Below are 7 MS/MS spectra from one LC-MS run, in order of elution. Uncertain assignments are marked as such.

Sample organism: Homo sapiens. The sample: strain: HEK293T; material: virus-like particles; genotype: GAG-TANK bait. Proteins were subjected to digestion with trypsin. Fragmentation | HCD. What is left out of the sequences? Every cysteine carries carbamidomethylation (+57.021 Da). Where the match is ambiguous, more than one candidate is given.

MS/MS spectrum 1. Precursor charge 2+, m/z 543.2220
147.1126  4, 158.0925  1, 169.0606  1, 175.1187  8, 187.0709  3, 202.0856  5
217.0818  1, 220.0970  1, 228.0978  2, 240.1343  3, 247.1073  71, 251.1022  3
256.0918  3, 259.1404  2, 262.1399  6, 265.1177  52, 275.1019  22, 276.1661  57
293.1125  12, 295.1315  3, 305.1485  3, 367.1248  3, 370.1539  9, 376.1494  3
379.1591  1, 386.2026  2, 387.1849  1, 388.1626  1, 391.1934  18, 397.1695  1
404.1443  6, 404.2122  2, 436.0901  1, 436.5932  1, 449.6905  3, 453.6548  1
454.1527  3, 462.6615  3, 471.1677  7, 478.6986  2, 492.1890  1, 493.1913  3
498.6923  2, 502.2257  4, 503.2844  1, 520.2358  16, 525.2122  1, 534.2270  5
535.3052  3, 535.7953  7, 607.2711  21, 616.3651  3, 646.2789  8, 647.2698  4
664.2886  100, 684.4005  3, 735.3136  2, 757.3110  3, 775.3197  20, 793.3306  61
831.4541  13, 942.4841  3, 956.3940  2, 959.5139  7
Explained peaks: 664.29: y6; 793.33: y7; 276.17: y2; 265.12: a2; 275.10: b2-H2O; 607.27: y5; 775.32: y7-H2O; 391.19: y3; 520.24: y4; 293.11: b2; 646.28: y6-H2O; 175.12: y1; 404.14: b3-H2O; 502.23: y4-H2O; 187.07: int. EG; 295.13: y5-H2O++; 259.14: y2-NH3; 478.70: y8++; 956.39: y8; 169.06: int. EG-H2O; 397.17: y7++; 217.08: int. SE; 388.16: y7-H2O++; 158.09: y1-NH3
Peptide matches:
1) EYEGSEDTR (confidence 0.99)
Theoretical neutral mass: 1084.4309 Da
Species: Homo sapiens
Measured neutral mass: 1084.429 Da

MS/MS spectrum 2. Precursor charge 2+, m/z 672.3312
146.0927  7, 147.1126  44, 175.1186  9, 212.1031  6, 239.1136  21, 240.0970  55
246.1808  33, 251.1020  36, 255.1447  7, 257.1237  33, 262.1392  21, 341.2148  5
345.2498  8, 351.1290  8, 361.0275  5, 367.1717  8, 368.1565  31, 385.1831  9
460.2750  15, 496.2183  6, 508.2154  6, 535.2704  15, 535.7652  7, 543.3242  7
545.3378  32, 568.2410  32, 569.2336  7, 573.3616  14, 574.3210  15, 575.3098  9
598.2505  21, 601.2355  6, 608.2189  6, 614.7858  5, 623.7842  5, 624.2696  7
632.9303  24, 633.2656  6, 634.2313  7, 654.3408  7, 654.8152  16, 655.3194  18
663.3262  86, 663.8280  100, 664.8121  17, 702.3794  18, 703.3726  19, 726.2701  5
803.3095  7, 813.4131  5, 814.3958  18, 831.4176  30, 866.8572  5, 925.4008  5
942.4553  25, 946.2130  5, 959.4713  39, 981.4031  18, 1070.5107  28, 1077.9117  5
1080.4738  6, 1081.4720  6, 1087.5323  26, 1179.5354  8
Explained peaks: 663.83: p-H2O++ iso1; 663.33: p-H2O++; 240.10: b2-NH3; 147.11: y1; 959.47: y8; 257.12: b2; 246.18: y2; 368.16: b3-NH3; 831.42: y7; 1070.51: y9-NH3; 1087.53: y9; 942.46: y8-NH3; 239.11: b2-H2O; 981.40: b8-H2O; 814.40: y7-NH3; 460.28: y4; 574.32: y5; 535.27: y9-H2O++; 385.18: b3; 1179.54: b10-H2O; 367.17: b3-H2O; 345.25: y3; 624.27: b5-NH3; 535.77: y9-NH3++; 1081.47: b9-H2O iso1; 1080.47: b9-H2O; 496.22: b4-NH3; 813.41: y7-H2O
Peptide matches:
1) QQQQQQ[Deamidated]NDVVK (confidence 0.45)
2) QQQQQQN[Deamidated]DVVK (confidence 0.25)
3) QQQQQ[Deamidated]QNDVVK (confidence 0.25)
These differ only in where the modification sits.
Species: Homo sapiens
Measured neutral mass: 1342.648 Da

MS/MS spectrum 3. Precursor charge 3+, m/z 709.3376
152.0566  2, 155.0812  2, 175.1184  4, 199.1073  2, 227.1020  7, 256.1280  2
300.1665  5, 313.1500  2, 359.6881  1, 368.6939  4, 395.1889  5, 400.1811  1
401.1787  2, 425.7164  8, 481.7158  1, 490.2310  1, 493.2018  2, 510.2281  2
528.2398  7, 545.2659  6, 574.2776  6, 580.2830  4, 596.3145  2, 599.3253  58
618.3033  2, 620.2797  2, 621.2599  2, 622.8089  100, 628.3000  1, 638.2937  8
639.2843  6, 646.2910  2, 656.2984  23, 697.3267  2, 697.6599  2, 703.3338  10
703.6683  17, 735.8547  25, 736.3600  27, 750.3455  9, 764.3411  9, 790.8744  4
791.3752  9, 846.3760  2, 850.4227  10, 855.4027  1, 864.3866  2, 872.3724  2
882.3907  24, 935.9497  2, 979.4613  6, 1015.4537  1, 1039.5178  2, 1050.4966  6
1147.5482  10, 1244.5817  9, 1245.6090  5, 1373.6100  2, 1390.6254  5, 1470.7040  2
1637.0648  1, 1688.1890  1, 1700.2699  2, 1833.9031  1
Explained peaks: 622.81: y13++; 599.33: y6; 736.36: y15++ iso1; 735.85: y15++; 882.39: b9; 656.30: b7; 703.67: p-NH3+++; 1147.55: b12; 850.42: y9; 703.33: p-H2O+++; 791.38: y16-NH3++; 764.34: b16++; 638.29: b7-H2O; 425.72: y9++; 528.24: b6; 227.10: int. PE; 574.28: y12++; 1050.50: y11; 300.17: y6++; 1390.63: b15; 395.19: int. EPPA; 175.12: y1; 368.69: y7++; 790.87: y16-H2O++; 864.39: b9-H2O; 510.23: b6-H2O; 155.08: b2; 401.18: int. GSQQ; 199.11: int. PE-CO; 256.13: b3; 1470.70: y15; 313.15: b4; 935.95: y19++; 855.40: y17-NH3++; 490.23: y10++; 628.30: a7; 400.18: b5
Peptide matches:
1) PGTGSQQPEPPAEGGHPGAAQR (confidence 0.99)
Theoretical neutral mass: 2124.9937 Da
Species: Homo sapiens
Measured neutral mass: 2124.991 Da

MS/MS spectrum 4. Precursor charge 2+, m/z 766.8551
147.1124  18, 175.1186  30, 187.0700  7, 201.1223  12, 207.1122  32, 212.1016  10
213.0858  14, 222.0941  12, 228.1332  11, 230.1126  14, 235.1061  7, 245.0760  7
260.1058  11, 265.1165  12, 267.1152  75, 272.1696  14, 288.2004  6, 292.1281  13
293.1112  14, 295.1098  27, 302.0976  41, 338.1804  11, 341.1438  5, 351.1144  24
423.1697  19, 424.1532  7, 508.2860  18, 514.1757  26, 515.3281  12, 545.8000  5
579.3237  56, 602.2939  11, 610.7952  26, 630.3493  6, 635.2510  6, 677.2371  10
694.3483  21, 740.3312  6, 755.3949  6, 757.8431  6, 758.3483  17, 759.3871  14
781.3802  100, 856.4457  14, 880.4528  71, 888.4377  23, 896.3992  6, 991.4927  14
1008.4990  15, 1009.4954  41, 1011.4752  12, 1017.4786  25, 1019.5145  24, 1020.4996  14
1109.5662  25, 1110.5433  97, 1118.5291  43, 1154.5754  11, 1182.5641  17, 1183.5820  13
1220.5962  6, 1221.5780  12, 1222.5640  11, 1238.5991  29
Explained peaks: 781.38: y7; 1110.54: y10; 267.12: a2; 880.45: y8; 579.32: y5; 1009.50: y9; 175.12: y1; 1238.60: y11; 295.11: b2; 610.80: y11-H2O++; 694.35: y6; 423.17: b3; 508.29: y4; 758.35: p-NH3++; 991.49: y9-H2O; 230.11: int. QT; 292.13: int. YQ; 1221.58: y11-NH3; 338.18: y2; 212.10: int. QT-H2O; 187.07: int. DA; 757.84: p-H2O++; 1220.60: y11-H2O; 635.25: b5-H2O
Peptide matches:
1) MYQTQ[Deamidated]VSDAGLYR (confidence 0.98)
Theoretical neutral mass: 1531.6977 Da
Species: Homo sapiens
Measured neutral mass: 1531.696 Da

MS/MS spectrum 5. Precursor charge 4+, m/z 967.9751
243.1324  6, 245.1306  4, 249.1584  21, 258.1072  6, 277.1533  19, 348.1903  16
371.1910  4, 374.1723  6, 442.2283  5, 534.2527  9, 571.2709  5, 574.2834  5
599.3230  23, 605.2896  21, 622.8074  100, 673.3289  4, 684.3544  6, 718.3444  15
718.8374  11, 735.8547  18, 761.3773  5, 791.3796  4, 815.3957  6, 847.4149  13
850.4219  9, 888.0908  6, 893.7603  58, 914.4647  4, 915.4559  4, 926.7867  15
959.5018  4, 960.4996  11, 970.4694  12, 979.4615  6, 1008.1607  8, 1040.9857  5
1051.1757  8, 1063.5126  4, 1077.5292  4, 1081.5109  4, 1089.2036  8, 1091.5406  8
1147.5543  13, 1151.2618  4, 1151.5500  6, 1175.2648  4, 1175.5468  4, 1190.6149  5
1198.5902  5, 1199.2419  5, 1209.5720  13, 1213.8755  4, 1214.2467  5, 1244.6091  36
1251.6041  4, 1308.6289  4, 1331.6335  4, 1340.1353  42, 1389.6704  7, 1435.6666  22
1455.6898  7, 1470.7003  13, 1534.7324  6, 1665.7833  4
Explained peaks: 622.81: y13++; 893.76: y27+++; 1340.14: y27++; 1244.61: y13; 599.32: y6; 249.16: a2; 605.29: b6; 277.15: b2; 735.85: y15++; 348.19: b3; 926.79: y28+++; 1470.70: y15; 1147.55: y12; 847.41: b8; 970.47: y29+++; 960.50: b9; 534.25: b5; 850.42: y9; 1091.54: b10; 1051.18: y31+++; 1008.16: y30+++; 1389.67: y28++; 243.13: int. LE; 374.17: int. ELM; 258.11: int. AAD; 979.46: y10; 574.28: y12++; 1190.61: b11; 245.13: int. LM; 371.19: int. LAAD; 1331.63: y27-NH3++
Peptide matches:
1) YLAADALELMVPGGWRPGTGSQQPEPPAEGGHPGAAQR (confidence 0.90)
Theoretical neutral mass: 3867.8751 Da
Species: Homo sapiens
Measured neutral mass: 3867.871 Da

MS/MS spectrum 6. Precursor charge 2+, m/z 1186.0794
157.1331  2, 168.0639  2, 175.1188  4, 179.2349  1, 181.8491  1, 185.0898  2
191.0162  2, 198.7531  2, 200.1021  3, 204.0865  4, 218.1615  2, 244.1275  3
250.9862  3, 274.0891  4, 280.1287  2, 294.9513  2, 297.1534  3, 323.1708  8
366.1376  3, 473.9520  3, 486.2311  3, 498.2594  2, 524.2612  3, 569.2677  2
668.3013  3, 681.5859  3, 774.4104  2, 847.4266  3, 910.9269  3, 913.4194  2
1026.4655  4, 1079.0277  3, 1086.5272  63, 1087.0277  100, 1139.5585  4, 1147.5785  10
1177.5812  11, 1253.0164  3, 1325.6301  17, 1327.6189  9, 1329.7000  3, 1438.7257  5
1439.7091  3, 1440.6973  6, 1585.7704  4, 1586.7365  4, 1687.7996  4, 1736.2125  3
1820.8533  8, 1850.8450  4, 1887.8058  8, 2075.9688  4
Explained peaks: 1087.03: y18++ iso1; 1086.53: y18++; 1325.63: y11; 1177.58: p-NH3++; 323.17: int. PPQ; 1438.73: y12; 1026.47: y8; 1585.77: y13; 1139.56: y9; 175.12: y1; 524.26: y3; 297.15: b3; 486.23: int. PPQY; 200.10: b2; 668.30: b6-NH3; 280.13: b3-NH3
Peptide matches:
1) QAPPQYTFIGELNSMGIWYR (confidence 0.90)
Theoretical neutral mass: 2370.1467 Da
Species: Homo sapiens
Measured neutral mass: 2370.144 Da

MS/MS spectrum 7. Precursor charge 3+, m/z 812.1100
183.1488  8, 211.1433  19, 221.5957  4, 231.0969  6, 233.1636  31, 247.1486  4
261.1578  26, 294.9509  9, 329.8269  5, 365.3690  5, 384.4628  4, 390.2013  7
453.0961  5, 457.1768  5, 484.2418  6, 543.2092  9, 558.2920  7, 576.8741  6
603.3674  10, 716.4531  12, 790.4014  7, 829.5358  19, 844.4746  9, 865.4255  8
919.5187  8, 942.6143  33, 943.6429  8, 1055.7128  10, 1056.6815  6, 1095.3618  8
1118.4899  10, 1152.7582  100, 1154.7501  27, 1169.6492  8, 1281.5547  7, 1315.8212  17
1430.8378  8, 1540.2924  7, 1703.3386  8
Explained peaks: 1152.76: y10; 942.61: y8; 233.16: a2; 261.16: b2; 829.54: y7; 211.14: int. PL; 1315.82: y11; 716.45: y6; 1055.71: y9; 603.37: y5; 1430.84: y12; 183.15: int. PL-CO; 558.29: b5-H2O; 390.20: b3; 576.87: y10++
Peptide matches:
1) FLESVEGNQN[Deamidated]YPLLLLTLLEK (confidence 0.60)
2) FLESVEGN[Deamidated]QNYPLLLLTLLEK (confidence 0.20)
3) FLESVEGNQ[Deamidated]NYPLLLLTLLEK (confidence 0.10)
4) FLESVEGNQNYPLLLLTLLEK via the M+1 peak (confidence 0.05)
Species: Homo sapiens
Measured neutral mass: 2433.308 Da